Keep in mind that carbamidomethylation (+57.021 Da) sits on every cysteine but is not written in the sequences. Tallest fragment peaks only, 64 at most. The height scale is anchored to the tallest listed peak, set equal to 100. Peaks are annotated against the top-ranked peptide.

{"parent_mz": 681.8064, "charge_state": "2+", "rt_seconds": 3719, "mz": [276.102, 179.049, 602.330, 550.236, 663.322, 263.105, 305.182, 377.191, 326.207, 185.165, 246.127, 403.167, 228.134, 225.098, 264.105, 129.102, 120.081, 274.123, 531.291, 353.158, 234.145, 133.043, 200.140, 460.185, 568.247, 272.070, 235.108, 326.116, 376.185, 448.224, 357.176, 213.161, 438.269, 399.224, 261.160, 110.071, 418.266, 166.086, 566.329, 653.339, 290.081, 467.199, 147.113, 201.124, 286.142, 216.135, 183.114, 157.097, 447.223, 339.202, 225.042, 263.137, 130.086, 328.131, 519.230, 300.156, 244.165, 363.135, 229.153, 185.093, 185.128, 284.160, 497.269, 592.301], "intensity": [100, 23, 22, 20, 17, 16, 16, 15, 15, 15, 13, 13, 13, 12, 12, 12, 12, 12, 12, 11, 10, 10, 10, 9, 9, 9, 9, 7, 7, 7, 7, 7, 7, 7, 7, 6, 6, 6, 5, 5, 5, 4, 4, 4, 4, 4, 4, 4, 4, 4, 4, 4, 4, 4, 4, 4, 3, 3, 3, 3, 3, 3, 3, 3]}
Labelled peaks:
276.102 y2
179.049 y1
185.165 a2
133.043 immonium C(cam)
460.185 y4
213.161 b2
399.224 b4
286.142 int GEV
300.156 int IGE
363.135 y3
Candidate sequences:
  VIGEVTSGCPSPC: confident, 99%
Chemical formula: C55H91N15O21S2; Bonds covered: 6 of 12; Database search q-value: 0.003; Protein match: Aminomethyltransferase (amt, Q5XJA4); Protein positions: 350-362; Protein's organism: Danio rerio; Measured neutral mass: 1361.598 Da; Termini: one end was not made by the enzyme

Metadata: The sample is from Danio rerio. Recorded for this sample: material: gut; genotype: wild type. The peptides result from digestion with trypsin. Fragment spectra were generated by HCD and measured on Orbitrap Exploris 480.